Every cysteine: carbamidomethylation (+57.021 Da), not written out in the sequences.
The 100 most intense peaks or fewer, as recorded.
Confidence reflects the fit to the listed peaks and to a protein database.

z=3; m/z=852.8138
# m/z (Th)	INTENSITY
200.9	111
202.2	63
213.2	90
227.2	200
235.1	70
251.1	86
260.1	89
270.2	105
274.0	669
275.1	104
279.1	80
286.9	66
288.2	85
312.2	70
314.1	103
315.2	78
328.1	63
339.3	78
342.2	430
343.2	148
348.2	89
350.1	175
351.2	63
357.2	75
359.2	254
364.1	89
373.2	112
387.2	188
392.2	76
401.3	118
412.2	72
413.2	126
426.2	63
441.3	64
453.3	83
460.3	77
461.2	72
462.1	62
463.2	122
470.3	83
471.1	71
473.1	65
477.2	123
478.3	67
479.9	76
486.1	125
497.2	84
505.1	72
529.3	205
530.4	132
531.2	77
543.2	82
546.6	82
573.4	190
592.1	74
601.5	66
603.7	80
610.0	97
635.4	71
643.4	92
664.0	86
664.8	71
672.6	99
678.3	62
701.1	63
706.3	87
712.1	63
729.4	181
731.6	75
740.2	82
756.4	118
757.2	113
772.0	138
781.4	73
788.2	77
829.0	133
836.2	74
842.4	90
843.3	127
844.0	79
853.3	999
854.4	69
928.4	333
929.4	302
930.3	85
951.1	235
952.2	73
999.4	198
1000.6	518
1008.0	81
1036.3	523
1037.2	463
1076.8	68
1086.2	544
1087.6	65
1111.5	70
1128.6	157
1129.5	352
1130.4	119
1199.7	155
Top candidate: TGDIVGLMLDRSPDMIIGVLSILK
Conf.: 99%
Formula: C113H198N28O34S2 | Matched intensity: 22% | Cleavages seen: 13 of 23 | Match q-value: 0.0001 | Source protein: Plipastatin synthase subunit B (ppsB, P39846)
Peak assignments: {"260.1": "y2", "373.2": "y3", "460.3": "y4", "573.4": "y5", "729.4": "y7", "829.0": "y15(2+)", "951.1": "y17(2+)", "1036.3": "y19(2+)", "1199.7": "y22(2+)", "274.0": "b3", "387.2": "b4", "486.1": "b5", "543.2": "b6", "678.3": "b13(2+)", "359.2": "a4"}

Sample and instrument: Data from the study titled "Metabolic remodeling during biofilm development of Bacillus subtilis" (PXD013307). Sample species: Bacillus subtilis subsp. subtilis NCIB 3610 = ATCC 6051 = DSM 10. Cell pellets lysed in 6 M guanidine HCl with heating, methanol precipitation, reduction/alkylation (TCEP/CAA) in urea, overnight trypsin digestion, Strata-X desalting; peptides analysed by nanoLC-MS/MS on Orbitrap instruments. Sample details: strain: NCIB 3610; material: pellicle biofilm cells; time: 32 h. The digesting enzyme was trypsin. The data were collected using HCD fragmentation. Low-resolution MS/MS; allow 0.5 m/z on fragment masses.